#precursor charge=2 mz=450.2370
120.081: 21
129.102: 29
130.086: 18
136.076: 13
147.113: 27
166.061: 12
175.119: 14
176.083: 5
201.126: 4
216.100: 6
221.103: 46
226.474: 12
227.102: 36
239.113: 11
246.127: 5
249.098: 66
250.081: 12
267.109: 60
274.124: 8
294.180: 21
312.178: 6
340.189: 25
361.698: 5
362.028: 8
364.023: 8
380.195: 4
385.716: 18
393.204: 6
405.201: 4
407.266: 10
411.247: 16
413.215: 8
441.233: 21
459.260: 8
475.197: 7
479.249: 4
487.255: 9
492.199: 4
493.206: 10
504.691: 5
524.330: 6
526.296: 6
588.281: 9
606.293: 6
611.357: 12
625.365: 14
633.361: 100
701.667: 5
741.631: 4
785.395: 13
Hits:
1) EHPEIFK (prob. 98%)
Mods: none
Calculated monoisotopic mass: 898.4549 Da
Matched intensity: 64%
Cleavages seen: 5 of 6
Residues the ladder does not order: P3-E4
Annotation: y1 (147.113); y2 (294.180); y3 (407.266); y5 (633.361); y6++ (385.716); b2 (267.109); b4 (493.206); b5 (606.293); y1-H2O (129.102); y1-NH3 (130.086); b2-H2O (249.098); b4-H2O (475.197); b5-H2O (588.281); a2 (239.113); parent-H2O++ (441.233); internal PE (227.102); internal PEI (340.189); internal PEIF (487.255); immonium F (120.081)

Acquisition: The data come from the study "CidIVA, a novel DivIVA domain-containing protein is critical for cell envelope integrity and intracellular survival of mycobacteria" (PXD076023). FLAG immunoprecipitation from cell lysates; reduction with TCEP, alkylation with iodoacetamide, trypsin digestion 16 h at 37 °C, C18 cleanup; LC-MS/MS on Orbitrap, Proteome Discoverer results. The sample: organism: Mycobacterium smegmatis; material: cell lysate immunoprecipitate; treatment: anti-FLAG pull-down; time: 12 h growth. The peptides result from digestion with trypsin. The instrument in this experiment was orbitrap; ions were fragmented by HCD.